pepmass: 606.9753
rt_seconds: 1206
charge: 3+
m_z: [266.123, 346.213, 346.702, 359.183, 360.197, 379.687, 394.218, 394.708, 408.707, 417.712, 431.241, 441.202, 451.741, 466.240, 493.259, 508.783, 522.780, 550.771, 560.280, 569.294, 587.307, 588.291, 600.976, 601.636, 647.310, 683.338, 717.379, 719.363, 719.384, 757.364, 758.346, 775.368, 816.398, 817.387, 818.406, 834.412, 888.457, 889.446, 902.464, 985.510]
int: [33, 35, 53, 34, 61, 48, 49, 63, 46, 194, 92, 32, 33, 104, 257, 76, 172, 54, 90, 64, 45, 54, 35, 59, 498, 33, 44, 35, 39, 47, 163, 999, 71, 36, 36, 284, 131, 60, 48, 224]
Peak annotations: 775.368 is y6; 647.310 is y5; 834.412 is b7; 493.259 is y8(2+); 985.510 is y8; 417.712 is b7(2+); 522.780 is b9(2+); 758.346 is y6-NH3; 888.457 is y7; 466.240 is b8(2+); 431.241 is y3; 560.280 is y4; 816.398 is b7-H2O; 360.197 is b6(2+); 588.291 is b5-H2O; 550.771 is y9(2+); 394.218 is b3; 757.364 is y6-H2O; 408.707 is b7-H2O(2+); 719.384 is b6; 817.387 is b7-NH3; 600.976 is p-H2O(3+); 683.338 is int. PIQSEQ; 266.123 is b2; 441.202 is int. PDLD
Proposed peptide: HQKPDLDPIQSEQQR
Match probability: 99%
Could also be: none in contention
PTMs: none; Formula: C76H123N25O27; Calculated monoisotopic mass: 1817.9020 Da; Precursor error: +1.1 ppm; Share of listed intensity explained: 84%; Cleavages seen: 9 of 14; Precursor neutral mass: 1817.904 Da; Order not fixed by the main ion series: H1-Q2, P4-L6, Q13-R15

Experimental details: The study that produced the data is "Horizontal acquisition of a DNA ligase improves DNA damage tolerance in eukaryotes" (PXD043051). The sample material stems from Adineta vaga. Conditions of this sample: material: whole animal soluble protein extract. Proteolysis was carried out with trypsin. Instrument for these spectra: timsTOF Pro.